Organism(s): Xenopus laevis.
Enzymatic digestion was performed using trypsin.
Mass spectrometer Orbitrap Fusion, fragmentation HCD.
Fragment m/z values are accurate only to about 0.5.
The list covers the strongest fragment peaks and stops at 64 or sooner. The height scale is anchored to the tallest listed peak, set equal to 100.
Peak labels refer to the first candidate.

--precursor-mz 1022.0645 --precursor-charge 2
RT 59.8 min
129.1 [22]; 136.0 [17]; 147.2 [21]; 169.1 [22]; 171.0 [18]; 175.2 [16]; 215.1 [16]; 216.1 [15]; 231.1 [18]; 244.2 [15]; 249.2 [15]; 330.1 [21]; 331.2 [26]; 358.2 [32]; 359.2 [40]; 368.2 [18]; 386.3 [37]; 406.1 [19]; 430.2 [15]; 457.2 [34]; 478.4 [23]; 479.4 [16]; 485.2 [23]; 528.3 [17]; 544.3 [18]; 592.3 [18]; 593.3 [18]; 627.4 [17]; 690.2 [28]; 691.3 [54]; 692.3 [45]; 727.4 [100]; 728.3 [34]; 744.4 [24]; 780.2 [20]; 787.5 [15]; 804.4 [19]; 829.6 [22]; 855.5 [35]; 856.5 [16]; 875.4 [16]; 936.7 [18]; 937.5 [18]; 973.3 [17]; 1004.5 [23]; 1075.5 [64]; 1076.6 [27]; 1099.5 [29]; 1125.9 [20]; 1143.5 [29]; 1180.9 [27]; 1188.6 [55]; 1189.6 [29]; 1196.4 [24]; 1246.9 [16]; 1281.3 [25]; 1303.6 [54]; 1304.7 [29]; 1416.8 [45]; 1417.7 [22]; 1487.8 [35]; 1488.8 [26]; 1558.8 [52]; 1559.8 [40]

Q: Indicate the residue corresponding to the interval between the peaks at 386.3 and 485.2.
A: They sit 98.9 apart, and that matches valine (V) (residue mass 99.1).

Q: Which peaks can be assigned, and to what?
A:
- y(1), 175.2
- y(3), 359.2
- y(7), 727.4
- y(10), 1075.5
- y(11), 1188.6
- y(12), 1303.6
- y(13), 1416.8
- y(14), 1487.8
- y(14)^2, 744.4
- y(15), 1558.8
- y(16)^2, 829.6
- y(18)^2, 937.5
- b(2), 171.0
- b(4), 386.3
- b(5), 485.2
- b(7), 627.4
- b(4)-H2O, 368.2
- a(4), 358.2
- a(6), 528.3
- y(4)-NH3 or a(5), 457.2
- y(8) or b(9), 855.5
- Y immonium, 136.0
- y(7) iso1, 728.3
- y(10) iso1, 1076.6
- y(11) iso1, 1189.6
- y(12) iso1, 1304.7
- y(13) iso1, 1417.7
- y(14) iso1, 1488.8
- y(15) iso1, 1559.8

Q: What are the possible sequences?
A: {"VASQVAALDLGYKPGVDAIR": "99%"}